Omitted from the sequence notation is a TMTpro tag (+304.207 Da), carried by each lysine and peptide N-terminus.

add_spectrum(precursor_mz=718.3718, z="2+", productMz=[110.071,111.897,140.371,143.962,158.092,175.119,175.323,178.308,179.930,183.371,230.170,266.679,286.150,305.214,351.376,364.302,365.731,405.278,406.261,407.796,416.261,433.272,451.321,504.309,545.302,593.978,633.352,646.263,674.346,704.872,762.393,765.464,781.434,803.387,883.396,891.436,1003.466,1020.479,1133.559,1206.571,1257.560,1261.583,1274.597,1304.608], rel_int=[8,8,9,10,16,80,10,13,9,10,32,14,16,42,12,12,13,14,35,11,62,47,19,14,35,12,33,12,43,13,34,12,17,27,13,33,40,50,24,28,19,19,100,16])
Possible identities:
  QAEEEELQR - 99%
Modifications: only the fixed ones; Formula: C53[13C]7H99N15[15N]2O23; Calculated mass: 1434.7275 Da; Share of listed intensity explained: 56%; Source protein: Rabenosyn-5 (Rbsn, Q80Y56); Organism: Mus musculus; Neutral mass: 1434.729 Da; Order taken from the database: none
Assigned peaks:
m/z 175.12: y1
m/z 416.26: y3
m/z 545.30: y4
m/z 674.35: y5
m/z 803.39: y6
m/z 1003.47: y8
m/z 433.27: b1
m/z 504.31: b2
m/z 633.35: b3
m/z 762.39: b4
m/z 891.44: b5
m/z 1020.48: b6
m/z 1133.56: b7
m/z 158.09: y1-17
m/z 286.15: y2-17
m/z 405.28: a1
m/z 305.21: tag ion

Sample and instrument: Biological source: Mus musculus. Sample details: strain: C57BL/6J; genotype: wild type; mixed in run: ages 6, 15, 24 and 30 months. Digestion was done with trypsin. Instrument of acquisition: Orbitrap Fusion Lumos.